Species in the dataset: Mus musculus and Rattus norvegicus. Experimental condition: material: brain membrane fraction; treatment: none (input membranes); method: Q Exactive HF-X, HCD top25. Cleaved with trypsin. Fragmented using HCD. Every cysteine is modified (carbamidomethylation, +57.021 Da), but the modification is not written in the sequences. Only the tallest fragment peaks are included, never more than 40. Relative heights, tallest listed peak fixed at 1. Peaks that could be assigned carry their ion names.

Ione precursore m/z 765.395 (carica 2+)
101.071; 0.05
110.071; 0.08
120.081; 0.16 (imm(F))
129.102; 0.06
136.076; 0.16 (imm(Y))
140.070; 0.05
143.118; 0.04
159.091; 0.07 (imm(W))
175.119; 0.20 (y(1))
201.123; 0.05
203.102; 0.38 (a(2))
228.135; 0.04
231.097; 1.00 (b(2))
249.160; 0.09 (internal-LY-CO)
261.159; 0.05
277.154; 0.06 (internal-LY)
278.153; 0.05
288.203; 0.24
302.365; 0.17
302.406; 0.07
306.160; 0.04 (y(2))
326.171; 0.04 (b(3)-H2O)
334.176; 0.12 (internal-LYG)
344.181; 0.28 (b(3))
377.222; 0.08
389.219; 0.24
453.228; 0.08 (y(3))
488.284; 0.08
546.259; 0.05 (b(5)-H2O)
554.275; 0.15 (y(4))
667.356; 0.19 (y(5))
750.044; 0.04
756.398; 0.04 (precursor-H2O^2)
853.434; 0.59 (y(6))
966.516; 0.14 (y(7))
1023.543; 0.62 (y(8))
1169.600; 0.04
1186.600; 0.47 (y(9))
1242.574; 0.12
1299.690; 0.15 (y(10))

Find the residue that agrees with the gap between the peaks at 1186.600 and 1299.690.
The residue mass of leucine or isoleucine (L/I) is 113.084, which matches the gap of 113.090.

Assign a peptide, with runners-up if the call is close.
TELYGIWLTFMR (99%)

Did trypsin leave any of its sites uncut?
No.

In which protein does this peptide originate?
Synaptic vesicle glycoprotein 2C (Sv2c, Q69ZS6, Mus musculus), residues 412 to 423 (not unique: other genes encoding it, 1).

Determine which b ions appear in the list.
b2 and b3.